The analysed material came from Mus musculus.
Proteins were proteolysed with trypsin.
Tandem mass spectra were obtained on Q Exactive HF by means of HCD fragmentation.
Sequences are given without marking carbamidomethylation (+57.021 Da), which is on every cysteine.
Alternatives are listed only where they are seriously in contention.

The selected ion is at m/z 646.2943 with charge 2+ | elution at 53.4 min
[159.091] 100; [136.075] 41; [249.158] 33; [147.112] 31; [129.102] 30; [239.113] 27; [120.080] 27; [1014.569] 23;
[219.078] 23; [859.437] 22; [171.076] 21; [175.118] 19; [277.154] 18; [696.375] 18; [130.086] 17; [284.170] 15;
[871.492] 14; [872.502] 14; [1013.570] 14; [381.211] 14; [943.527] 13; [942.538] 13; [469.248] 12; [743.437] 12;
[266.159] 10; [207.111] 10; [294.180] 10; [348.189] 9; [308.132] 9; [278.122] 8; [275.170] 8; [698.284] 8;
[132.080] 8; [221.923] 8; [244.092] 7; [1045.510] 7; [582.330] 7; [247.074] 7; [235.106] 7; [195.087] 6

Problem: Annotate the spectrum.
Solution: 129.102 y1-H2O; 130.086 y1-NH3; 136.075 Imm-Y; 147.112 y1; 159.091 Imm-W; 219.078 a2; 247.074 b2; 266.159 y2-H2O; 284.170 y2; 469.248 y4; 582.330 y5; 696.375 y6; 859.437 y7; 1045.510 y8

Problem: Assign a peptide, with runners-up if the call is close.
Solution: DMWYNLGQHK
ID confidence: 0.99